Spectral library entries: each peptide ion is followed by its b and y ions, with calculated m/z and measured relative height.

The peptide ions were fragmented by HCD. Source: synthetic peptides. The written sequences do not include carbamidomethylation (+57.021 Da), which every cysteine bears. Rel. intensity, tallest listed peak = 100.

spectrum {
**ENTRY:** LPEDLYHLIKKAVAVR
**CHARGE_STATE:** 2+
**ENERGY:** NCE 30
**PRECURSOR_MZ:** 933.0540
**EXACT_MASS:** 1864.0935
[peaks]
> 175.119 : 22 y_1
> 211.144 : 3 b_2
> 274.187 : 3 y_2
> 340.187 : 3 b_3
> 345.224 : 11 y_3
> 444.293 : 8 y_4
> 455.214 : 23 b_4
> 515.330 : 17 y_5
> 567.877 : 22 y_10^2+
> 568.298 : 12 b_5
> 643.425 : 25 y_6
> 649.409 : 23 y_11^2+
> 705.951 : 53 y_12^2+
> 731.361 : 18 b_6
> 763.464 : 33 y_13^2+
> 771.520 : 34 y_7
> 827.986 : 16 y_14^2+
> 845.998 : 4 b_15^2+
> 868.420 : 27 b_7
> 876.512 : 100 y_15^2+
> 884.604 : 46 y_8
> 981.504 : 32 b_8
> 997.688 : 53 y_9
> 1094.588 : 16 b_9
> 1134.747 : 60 y_10
> 1222.683 : 7 b_10
> 1297.810 : 28 y_11
> 1350.778 : 6 b_11
> 1410.894 : 8 y_12
> 1520.884 : 3 b_13
> 1525.921 : 3 y_13
> 1654.964 : 6 y_14
> 1690.989 : 6 b_15
}

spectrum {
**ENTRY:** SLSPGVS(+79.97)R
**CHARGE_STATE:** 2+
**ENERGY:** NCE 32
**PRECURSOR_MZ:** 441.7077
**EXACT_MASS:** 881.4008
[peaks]
> 175.119 : 18 y_1
> 201.123 : 100 b_2
> 288.155 : 18 b_3
> 298.134 : 27 y_5^2+
> 341.650 : 5 y_6^2+
> 498.207 : 14 y_4
> 595.260 : 26 y_5
> 682.292 : 11 y_6
}

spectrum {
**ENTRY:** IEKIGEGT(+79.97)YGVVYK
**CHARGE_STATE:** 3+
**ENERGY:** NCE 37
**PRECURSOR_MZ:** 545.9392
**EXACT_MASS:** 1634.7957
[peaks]
> 147.113 : 82 y_1
> 243.134 : 28 b_2
> 310.176 : 100 y_2
> 371.229 : 36 b_3
> 409.245 : 49 y_3
> 484.313 : 7 b_4
> 508.313 : 16 y_4
> 565.334 : 68 y_5
> 697.342 : 11 y_12^2+
> 728.398 : 39 y_6
> 745.352 : 19 b_13^2+
> 1152.497 : 7 y_10
}

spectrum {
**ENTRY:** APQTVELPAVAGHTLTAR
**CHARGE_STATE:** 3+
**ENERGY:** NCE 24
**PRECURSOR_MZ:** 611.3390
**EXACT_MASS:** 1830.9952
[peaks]
> 169.097 : 23 b_2
> 175.119 : 9 y_1
> 297.156 : 9 b_3
> 347.204 : 3 y_3
> 349.701 : 8 y_6^2+
> 378.212 : 5 y_7^2+
> 398.203 : 15 b_4
> 413.730 : 6 y_8^2+
> 460.288 : 5 y_4
> 463.264 : 6 y_9^2+
> 497.272 : 18 b_5
> 547.309 : 94 y_11^2+
> 561.336 : 8 y_5
> 603.851 : 32 y_12^2+
> 626.314 : 5 b_6
> 636.341 : 5 b_13^2+
> 668.373 : 100 y_13^2+
> 686.865 : 3 b_14^2+
> 698.394 : 6 y_6
> 717.907 : 45 y_14^2+
> 739.398 : 9 b_7
> 755.416 : 20 y_7
> 768.431 : 91 y_15^2+
> 826.453 : 21 y_8
> 832.460 : 45 y_16^2+
> 907.488 : 6 b_9
> 925.521 : 5 y_9
> 1093.611 : 21 y_11
}

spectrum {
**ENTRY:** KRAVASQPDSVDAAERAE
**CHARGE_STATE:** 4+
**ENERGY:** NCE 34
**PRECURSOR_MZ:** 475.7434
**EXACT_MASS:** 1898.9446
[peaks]
> 148.060 : 20 y_1
> 219.098 : 6 y_2
> 285.203 : 1 b_2
> 288.143 : 10 y_5^2+
> 307.193 : 3 b_6^2+
> 318.510 : 2 b_9^3+
> 323.661 : 6 y_6^2+
> 347.521 : 9 b_10^3+
> 371.222 : 28 b_7^2+
> 375.199 : 30 y_3
> 381.175 : 5 y_7^2+
> 419.748 : 5 b_8^2+
> 455.309 : 5 b_4
> 477.262 : 46 b_9^2+
> 504.241 : 100 y_4
> 520.778 : 66 b_10^2+
> 526.346 : 8 b_5
> 570.312 : 10 b_11^2+
> 575.278 : 93 y_5
> 580.265 : 1 y_11^2+
> 613.378 : 5 b_6
> 627.826 : 36 b_12^2+
> 646.315 : 45 y_6
> 663.344 : 4 b_13^2+
> 741.437 : 41 b_7
> 761.342 : 51 y_7
> 860.411 : 1 y_8
> 947.443 : 2 y_9
> 953.516 : 2 b_9
}